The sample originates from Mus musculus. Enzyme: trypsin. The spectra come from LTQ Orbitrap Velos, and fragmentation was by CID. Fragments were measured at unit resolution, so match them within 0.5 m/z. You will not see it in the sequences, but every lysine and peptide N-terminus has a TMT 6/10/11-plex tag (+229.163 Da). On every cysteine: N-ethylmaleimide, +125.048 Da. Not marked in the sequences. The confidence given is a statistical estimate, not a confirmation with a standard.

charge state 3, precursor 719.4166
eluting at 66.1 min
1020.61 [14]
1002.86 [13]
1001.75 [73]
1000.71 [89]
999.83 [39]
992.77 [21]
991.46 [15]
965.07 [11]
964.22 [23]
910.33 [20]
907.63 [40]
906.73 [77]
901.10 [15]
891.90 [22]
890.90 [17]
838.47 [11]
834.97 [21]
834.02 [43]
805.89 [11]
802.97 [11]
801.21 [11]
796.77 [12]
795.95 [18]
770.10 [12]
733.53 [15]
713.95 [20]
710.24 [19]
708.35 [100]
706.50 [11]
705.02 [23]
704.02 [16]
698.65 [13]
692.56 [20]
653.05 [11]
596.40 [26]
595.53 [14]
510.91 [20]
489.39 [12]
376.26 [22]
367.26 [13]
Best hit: DMTDAFILSAEKK - 99%
Modified residues: only the fixed ones
Theoretical neutral mass: 2155.2167 Da
Matched intensity: 20%
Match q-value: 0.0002
Precursor neutral mass: 2155.228 Da
Ion assignments: y2(2+) (367.26), y1 (376.26), y5(2+) (510.91), y2 (733.53), b12(2+) (890.90), y12(2+) (906.73), b6 (910.33), y5 (1020.61)